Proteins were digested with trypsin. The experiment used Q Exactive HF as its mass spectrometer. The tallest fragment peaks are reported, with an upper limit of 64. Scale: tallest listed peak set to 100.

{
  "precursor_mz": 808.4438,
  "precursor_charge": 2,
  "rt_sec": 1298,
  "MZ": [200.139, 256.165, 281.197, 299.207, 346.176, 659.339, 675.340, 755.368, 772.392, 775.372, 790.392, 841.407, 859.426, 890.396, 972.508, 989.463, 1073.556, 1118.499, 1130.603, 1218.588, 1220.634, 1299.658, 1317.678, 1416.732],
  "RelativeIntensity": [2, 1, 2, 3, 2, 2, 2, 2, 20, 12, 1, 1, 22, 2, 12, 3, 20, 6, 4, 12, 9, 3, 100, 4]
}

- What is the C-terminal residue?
  R, arginine.

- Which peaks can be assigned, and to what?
  675.340 [y6], 772.392 [y7 +P], 859.426 [y8 +S], 972.508 [y9 +I], 1073.556 [y10 +T], 1220.634 [y11 +F], 1317.678 [y12 +P], 659.339 [y12 2+], 1416.732 [y13 +V], 200.139 [b2 +AK], 299.207 [b3 +V], 755.368 [y7-NH3], 841.407 [y8-H2O], 1299.658 [y12-H2O], 281.197 [b3-H2O], 346.176 [internal PFT]

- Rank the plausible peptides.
  AKVPFTISPGSEQVR (confidence 99%)